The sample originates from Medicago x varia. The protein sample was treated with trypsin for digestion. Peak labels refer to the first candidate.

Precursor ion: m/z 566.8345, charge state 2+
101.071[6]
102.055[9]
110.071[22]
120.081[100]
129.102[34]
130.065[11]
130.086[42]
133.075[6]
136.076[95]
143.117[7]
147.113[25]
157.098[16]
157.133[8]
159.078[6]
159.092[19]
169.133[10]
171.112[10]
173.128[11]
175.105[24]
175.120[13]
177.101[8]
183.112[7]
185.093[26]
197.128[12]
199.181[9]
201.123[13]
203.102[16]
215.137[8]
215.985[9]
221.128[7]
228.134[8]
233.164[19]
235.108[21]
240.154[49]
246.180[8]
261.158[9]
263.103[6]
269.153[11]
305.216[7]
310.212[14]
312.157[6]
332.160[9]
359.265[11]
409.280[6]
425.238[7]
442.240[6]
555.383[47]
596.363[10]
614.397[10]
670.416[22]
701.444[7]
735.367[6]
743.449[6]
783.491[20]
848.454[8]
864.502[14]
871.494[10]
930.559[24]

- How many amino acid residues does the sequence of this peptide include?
  Peptide length = 10 residues.

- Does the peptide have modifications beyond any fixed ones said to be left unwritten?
  No modification to report.

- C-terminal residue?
  That is lysine (K).

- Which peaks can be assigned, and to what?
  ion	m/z
imm(F)	120.081
y1-18	129.102
y1-17	130.086
y1	147.113
a2	175.105
b2-18	185.093
b2	203.102
y2	246.180
PVL internal	310.212
b3-18	332.160
y3	359.265
PVLV internal	409.280
LDPV internal	425.238
y5	555.383
y6	670.416
y7	783.491
y8	930.559

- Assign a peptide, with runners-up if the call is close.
  1. TTFLDPVLVK: 0.99

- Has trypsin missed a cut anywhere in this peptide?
  Count: 0.

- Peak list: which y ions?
  y1, y2, y3, y5, y6, y7 and y8.